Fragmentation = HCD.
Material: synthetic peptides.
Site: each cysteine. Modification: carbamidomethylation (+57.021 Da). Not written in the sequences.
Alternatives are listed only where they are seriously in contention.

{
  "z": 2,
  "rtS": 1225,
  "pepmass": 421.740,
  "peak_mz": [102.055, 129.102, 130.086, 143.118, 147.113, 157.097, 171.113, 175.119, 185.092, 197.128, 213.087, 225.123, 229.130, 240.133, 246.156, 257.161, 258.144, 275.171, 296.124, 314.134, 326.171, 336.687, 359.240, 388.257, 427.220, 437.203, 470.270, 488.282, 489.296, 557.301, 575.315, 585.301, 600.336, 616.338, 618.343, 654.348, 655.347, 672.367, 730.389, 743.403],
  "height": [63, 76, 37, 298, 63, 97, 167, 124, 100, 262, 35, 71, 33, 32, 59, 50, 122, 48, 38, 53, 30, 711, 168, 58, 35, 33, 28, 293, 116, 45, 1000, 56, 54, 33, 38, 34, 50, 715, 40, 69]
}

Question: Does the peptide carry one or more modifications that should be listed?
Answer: No reportable modification.

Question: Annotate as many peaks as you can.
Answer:
| m/z | ion |
|---|---|
| 102.055 | Imm-E |
| 143.118 | a2 |
| 157.097 | PS-CO internal |
| 171.113 | b2 |
| 175.119 | y1 |
| 185.092 | PS internal |
| 229.130 | y2-NH3 |
| 246.156 | y2 |
| 296.124 | PSE-H2O internal |
| 314.134 | PSE internal |
| 336.687 | y6^2 |
| 359.240 | y3 |
| 427.220 | PSEL internal |
| 470.270 | y4-H2O |
| 488.282 | y4 |
| 557.301 | y5-H2O |
| 575.315 | y5 |
| 655.347 | y6-NH3 |
| 672.367 | y6 |
| 743.403 | y7 |

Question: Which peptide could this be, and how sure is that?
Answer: VAPSELAR
Posterior probability: 99%
Also possible: none in contention

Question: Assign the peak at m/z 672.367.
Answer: The identity of the m/z 672.367 peak is y6: the last 6 residues (PSELAR), charge 1+.

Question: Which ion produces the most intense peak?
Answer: What appears at m/z 575.315 is y5, namely the last 5 residues (SELAR), charge 1+.